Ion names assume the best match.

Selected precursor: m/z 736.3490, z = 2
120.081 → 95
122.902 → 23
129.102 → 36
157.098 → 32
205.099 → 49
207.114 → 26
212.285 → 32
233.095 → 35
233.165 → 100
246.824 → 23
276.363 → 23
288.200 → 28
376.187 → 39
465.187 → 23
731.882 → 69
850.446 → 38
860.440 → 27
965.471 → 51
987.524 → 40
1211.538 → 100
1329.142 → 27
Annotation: 120.081 = immonium F; 233.165 = a2; 288.200 = y2; 376.187 = b3; 850.446 = y7; 965.471 = y8; 1211.538 = y10
ID: FIDMDLYNGDLR
Probability: 0.90
Modified residues: none
Calculated mass: 1470.6813 Da
Cleavages seen: 5 of 11
Species: Eubacterium maltosivorans
Precursor neutral mass: 1470.683 Da
Order not shown by the fragments: F1-I2, L6-D10, L11-R12

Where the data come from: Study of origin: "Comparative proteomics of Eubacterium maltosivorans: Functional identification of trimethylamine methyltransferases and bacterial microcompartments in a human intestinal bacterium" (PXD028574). Sampled organism(s): Eubacterium maltosivorans. The proteins had been digested by trypsin. Precursors were fragmented using HCD; instrument: Orbitrap Exploris 480.